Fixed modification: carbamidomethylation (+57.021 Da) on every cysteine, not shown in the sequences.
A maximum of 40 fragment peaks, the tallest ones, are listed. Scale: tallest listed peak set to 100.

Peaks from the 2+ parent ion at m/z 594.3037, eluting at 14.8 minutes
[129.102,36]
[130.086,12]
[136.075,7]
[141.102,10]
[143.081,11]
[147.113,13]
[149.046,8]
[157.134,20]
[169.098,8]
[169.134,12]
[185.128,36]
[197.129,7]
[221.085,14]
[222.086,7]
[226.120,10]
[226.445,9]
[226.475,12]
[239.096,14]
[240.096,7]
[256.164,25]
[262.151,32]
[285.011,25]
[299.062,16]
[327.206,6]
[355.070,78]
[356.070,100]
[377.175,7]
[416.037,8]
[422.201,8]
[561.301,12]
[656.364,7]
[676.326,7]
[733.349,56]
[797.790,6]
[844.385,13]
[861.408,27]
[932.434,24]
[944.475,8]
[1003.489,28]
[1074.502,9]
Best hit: LAAAQGDAIDSR
ID confidence: 99%
Alternatives: nothing close
PTMs: none
Monoisotopic mass: 1186.5942 Da
Error: -1.2 ppm
Intensity explained: 43%
Bond coverage: 9 of 11
Order taken from the database: A8-I9, S11-R12
Fragment assignments: 262.151: y_2 +SR, 377.175: y_3 +D, 561.301: y_5 +AI, 676.326: y_6 +D, 733.349: y_7 +G, 861.408: y_8 +Q, 932.434: y_9 +A, 1003.489: y_10 +A, 1074.502: y_11 +A, 185.128: b_2 +LA, 256.164: b_3 +A, 327.206: b_4 +A, 844.385: y_8-NH3, 422.201: y_8-H2O^2+, 157.134: a_2, 143.081: int. AA

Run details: Conditions of this sample: organism: Mycobacterium smegmatis; material: cell lysate immunoprecipitate; treatment: anti-FLAG pull-down; time: 12 h growth. Proteins were cut into peptides with trypsin. MS instrument: orbitrap | fragmentation: HCD.